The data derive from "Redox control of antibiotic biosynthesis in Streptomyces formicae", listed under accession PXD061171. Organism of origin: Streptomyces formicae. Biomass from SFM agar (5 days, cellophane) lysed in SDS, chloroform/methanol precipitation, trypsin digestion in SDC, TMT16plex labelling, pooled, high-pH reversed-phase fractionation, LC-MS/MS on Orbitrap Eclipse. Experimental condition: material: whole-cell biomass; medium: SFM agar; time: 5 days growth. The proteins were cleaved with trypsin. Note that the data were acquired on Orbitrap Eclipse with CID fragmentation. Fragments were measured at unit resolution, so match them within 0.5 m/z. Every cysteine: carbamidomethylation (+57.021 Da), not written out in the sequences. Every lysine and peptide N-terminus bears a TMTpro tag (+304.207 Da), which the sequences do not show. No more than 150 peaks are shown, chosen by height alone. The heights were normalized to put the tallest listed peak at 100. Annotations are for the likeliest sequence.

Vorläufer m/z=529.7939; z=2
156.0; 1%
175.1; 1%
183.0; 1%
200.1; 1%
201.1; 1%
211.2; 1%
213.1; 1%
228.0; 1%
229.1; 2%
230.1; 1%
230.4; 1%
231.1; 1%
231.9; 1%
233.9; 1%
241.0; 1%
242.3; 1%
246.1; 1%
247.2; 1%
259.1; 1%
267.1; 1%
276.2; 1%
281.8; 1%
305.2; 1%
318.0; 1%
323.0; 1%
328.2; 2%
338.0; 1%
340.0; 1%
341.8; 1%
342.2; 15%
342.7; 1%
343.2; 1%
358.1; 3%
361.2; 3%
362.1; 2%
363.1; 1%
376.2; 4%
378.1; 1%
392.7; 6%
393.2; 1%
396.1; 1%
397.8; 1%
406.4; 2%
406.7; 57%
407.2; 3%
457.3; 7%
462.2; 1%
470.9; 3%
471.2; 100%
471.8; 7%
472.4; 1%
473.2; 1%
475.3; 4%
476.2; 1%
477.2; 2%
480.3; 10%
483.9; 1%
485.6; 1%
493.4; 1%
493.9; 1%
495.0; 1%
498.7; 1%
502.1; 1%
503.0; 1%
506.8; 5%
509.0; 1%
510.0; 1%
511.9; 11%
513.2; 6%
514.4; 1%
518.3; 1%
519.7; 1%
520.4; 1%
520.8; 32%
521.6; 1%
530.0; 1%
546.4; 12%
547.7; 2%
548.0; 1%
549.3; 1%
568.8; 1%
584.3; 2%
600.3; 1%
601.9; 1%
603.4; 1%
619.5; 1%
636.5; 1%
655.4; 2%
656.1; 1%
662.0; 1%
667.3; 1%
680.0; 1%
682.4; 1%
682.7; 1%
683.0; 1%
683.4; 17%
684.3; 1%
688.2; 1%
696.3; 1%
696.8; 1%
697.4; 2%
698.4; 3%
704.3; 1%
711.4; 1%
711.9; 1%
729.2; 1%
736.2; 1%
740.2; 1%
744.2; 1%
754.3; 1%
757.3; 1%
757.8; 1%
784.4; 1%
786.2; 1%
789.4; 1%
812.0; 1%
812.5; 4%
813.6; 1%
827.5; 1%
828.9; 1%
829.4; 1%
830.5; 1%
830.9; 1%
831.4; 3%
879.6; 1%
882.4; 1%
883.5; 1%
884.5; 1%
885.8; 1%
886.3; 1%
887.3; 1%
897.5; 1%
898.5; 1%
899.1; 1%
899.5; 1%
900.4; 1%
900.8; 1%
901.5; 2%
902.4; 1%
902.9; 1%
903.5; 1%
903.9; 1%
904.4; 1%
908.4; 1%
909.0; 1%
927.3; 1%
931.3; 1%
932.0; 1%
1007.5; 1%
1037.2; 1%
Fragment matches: 376.2 -> y3, 513.2 -> y4, 475.3 -> b2, 546.4 -> b3, 812.5 -> b5, 406.7 -> b5²⁺, 471.2 -> b6²⁺, 358.1 -> y3-H2O, 457.3 -> b2-H2O, 342.2 -> y6²⁺ or b4²⁺, 683.4 -> b4 or y6, 520.8 -> prec-H2O²⁺, 476.2 -> b2 isotope, 514.4 -> y4 isotope, 813.6 -> b5 isotope
Ranked matches:
- AVAHEEV (very strong, 98%)
Theoretical neutral mass: 1057.5729 Da
Mass error: +0.4 ppm
Bonds covered: 5 of 6
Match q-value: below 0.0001
Protein: Transcriptional Regulator BldD (KY5_1272, A0A291Q3F1)
Precursor neutral mass: 1057.573 Da
Residues the ladder does not order: A1-V2